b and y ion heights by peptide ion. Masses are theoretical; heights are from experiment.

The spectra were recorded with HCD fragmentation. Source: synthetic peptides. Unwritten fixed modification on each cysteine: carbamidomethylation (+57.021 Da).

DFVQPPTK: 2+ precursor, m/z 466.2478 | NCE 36
(147.113,8) = y1|(248.160,7) = y2|(263.103,30) = b2|(345.213,28) = y3|(362.171,2) = b3
(442.266,100) = y4|(570.325,3) = y5|(669.393,9) = y6

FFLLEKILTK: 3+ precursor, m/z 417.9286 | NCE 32
(147.113,41) = y1|(248.160,47) = y2|(295.144,44) = b2|(301.715,3) = y5++|(361.245,52) = y3
(366.237,4) = y6++|(408.228,13) = b3|(422.779,49) = y7++|(474.329,40) = y4|(479.321,51) = y8++
(521.312,2) = b4|(552.855,23) = y9++|(602.424,49) = y5|(731.466,100) = y6|(844.550,97) = y7
(891.534,3) = b7|(957.634,8) = y8

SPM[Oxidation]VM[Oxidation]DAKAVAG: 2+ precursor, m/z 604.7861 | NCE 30
(147.076,49) = y2|(185.092,20) = b2|(246.145,15) = y3|(332.127,25) = b3|(431.196,30) = b4
(482.217,100) = b9++|(516.314,16) = y6|(531.752,31) = b10++|(561.270,32) = y11++|(567.270,13) = b11++
(578.231,13) = b5|(631.341,14) = y7|(693.258,18) = b6|(764.295,18) = b7|(778.376,31) = y8
(877.445,24) = y9|(892.390,11) = b8|(963.427,33) = b9|(1024.480,13) = y10|(1062.496,18) = b10

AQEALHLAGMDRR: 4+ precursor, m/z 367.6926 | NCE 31
(166.114,40) = y2++|(175.119,27) = y1|(200.103,12) = b2|(289.147,1) = y4++|(317.658,11) = y5++
(319.168,71) = y8+++|(329.146,2) = b3|(331.220,19) = y2|(353.177,56) = y6++|(356.863,13) = y9+++
(380.542,9) = y10+++|(409.719,100) = y7++|(423.556,1) = y11+++|(446.247,2) = y3|(478.248,70) = y8++
(534.790,21) = y9++|(570.309,15) = y10++|(634.309,3) = y5|(634.830,3) = y11++|(705.346,6) = y6
(818.430,2) = y7

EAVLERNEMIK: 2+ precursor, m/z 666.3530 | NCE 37
(147.113,68) = y1|(201.087,61) = b2|(260.197,24) = y2|(300.155,20) = b3|(391.237,7) = y3
(395.716,1) = y6++|(406.717,1) = b7++|(413.239,2) = b4|(471.238,6) = b8++|(516.779,4) = y8++
(520.280,1) = y4|(542.282,1) = b5|(566.313,8) = y9++|(601.832,6) = y10++|(634.323,3) = y5
(698.383,8) = b6|(790.424,11) = y6|(812.426,15) = b7|(919.467,19) = y7|(941.469,100) = b8
(1032.551,35) = y8|(1072.509,64) = b9|(1131.619,16) = y9|(1185.593,12) = b10|(1202.656,6) = y10

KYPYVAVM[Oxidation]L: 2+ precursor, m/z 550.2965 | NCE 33
(132.102,20) = y1|(279.137,100) = y2|(292.166,18) = b2|(326.179,3) = b5++|(361.697,17) = b6++
(378.206,14) = y3|(389.218,2) = b3|(411.231,5) = b7++|(449.243,8) = y4|(484.749,2) = b8++
(548.311,2) = y5|(552.282,9) = b4|(651.350,35) = b5|(722.387,94) = b6|(808.427,8) = y7
(821.456,77) = b7|(968.491,9) = b8

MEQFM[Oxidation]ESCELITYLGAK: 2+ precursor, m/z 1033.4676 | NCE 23
(147.113,2) = y1|(218.150,6) = y2|(261.090,6) = b2|(275.171,62) = y3|(388.255,39) = y4
(389.149,42) = b3|(536.217,23) = b4|(551.319,33) = y5|(652.366,100) = y6|(683.253,21) = b5
(765.451,32) = y7|(812.295,31) = b6|(839.397,16) = y14++|(878.535,19) = y8|(899.327,10) = b7
(903.426,61) = y15++|(967.947,6) = y16++|(1007.577,12) = y9|(1167.608,34) = y10|(1188.401,10) = b9
(1254.640,51) = y11|(1301.485,16) = b10|(1383.682,44) = y12|(1414.569,27) = b11|(1530.718,27) = y13
(1677.786,17) = y14|(1791.764,4) = b14

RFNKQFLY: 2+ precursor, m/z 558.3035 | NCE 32
(182.081,100) = y1|(295.165,44) = y2|(304.177,9) = b2|(337.690,21) = b5++|(411.224,77) = b6++
(418.220,49) = b3|(467.767,53) = b7++|(546.315,74) = b4|(674.373,88) = b5|(821.442,60) = b6
(934.526,18) = b7